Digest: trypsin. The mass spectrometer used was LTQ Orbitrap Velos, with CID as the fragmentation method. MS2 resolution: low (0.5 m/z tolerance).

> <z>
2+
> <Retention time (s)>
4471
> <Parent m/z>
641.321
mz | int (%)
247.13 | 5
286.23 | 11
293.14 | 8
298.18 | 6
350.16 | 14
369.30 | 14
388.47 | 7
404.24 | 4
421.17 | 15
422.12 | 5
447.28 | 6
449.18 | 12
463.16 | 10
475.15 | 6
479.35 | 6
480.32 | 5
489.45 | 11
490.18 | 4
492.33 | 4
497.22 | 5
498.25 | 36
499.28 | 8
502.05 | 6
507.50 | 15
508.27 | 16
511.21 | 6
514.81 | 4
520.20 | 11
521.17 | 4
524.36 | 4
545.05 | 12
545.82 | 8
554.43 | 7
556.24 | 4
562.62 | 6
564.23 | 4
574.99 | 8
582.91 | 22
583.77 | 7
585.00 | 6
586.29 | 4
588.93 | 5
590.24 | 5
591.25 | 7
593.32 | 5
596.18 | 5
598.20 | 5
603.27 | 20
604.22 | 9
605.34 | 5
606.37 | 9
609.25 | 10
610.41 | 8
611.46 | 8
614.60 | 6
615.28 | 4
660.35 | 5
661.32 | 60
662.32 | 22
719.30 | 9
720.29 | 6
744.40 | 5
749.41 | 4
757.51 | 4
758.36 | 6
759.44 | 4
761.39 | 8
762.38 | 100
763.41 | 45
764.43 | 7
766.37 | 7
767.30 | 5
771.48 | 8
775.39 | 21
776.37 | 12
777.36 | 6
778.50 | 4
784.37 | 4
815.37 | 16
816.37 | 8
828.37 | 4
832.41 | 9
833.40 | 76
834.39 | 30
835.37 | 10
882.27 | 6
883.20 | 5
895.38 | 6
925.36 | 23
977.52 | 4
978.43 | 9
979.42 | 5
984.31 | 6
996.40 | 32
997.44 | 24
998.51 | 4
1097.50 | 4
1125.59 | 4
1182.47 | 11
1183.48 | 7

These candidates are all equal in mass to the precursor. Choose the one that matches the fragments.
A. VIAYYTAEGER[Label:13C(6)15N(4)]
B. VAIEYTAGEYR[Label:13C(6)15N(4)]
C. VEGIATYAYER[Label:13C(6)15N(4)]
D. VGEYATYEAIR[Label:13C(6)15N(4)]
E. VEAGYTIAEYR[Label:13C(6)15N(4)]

Result: D, VGEYATYEAIR[Label:13C(6)15N(4)].

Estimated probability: 0.99
Annotated peaks: y_2 +IR[Label:13C(6)15N(4)] 298.18 | y_3 +A 369.30 | y_4 +E 498.25 | y_5 +Y 661.32 | y_6 +T 762.38 | y_7 +A 833.40 | y_8 +Y 996.40 | y_9 +E 1125.59 | y_10 +G 1182.47 | b_3 +VGE 286.23 | b_4 +Y 449.18 | b_5 +A 520.20 | b_7 +TY 784.37 | b_9 +EA 984.31 | b_10 +I 1097.50 | y_6-H2O 744.40 | y_7-H2O 815.37 | y_8-H2O 978.43 | y_10-H2O^2 582.91 | b_6-H2O 603.27 | b_7-H2O 766.37 | b_8-H2O 895.38 | a_4 421.17 | y_4 13C 499.28 | b_5 13C 521.17 | b_6-H2O 13C 604.22 | y_5 13C 662.32 | y_6 13C 763.41 | y_7 13C 834.39 | y_8 13C 997.44 | y_10 13C 1183.48